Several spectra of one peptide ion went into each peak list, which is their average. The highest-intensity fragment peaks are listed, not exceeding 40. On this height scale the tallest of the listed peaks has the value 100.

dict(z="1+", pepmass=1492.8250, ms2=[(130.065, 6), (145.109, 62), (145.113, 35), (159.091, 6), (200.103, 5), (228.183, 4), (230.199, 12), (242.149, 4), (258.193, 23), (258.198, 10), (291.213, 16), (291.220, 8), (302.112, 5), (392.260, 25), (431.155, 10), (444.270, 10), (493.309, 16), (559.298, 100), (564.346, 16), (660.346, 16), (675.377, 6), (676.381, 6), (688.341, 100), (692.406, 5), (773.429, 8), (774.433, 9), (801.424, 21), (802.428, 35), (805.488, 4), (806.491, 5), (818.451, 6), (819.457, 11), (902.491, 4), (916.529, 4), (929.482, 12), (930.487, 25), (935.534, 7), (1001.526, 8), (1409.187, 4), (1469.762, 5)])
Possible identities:
1. [iTRAQ4plex]-LWDELQATTK[iTRAQ4plex] | 0.99
Mods: an iTRAQ 4-plex tag on the N-terminus and an iTRAQ 4-plex tag on K10
Monoisotopic mass: 1491.8177 Da
Matched intensity: 71%
Backbone bonds with an ion: 9 of 9
Residues the ladder does not order: none
Fragment matches: 688.341: b4+, 559.298: b3+, 145.109: tag ion, 392.260: y2+, 258.193: b1+, 801.424: b5+, 660.346: a4+, 493.309: y3+, 564.346: y4+, 291.213: y1+, 230.199: a1+, 929.482: b6+, 444.270: b2+, 431.155: internal WDE, 773.429: a5+, 675.377: y5-NH3+, 159.091: immonium W, 200.103: internal QA, 692.406: y5+, 302.112: internal WD, 805.488: y6+, 242.149: internal LQ

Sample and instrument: The material is from Plasmodium falciparum. The fragmentation method was HCD.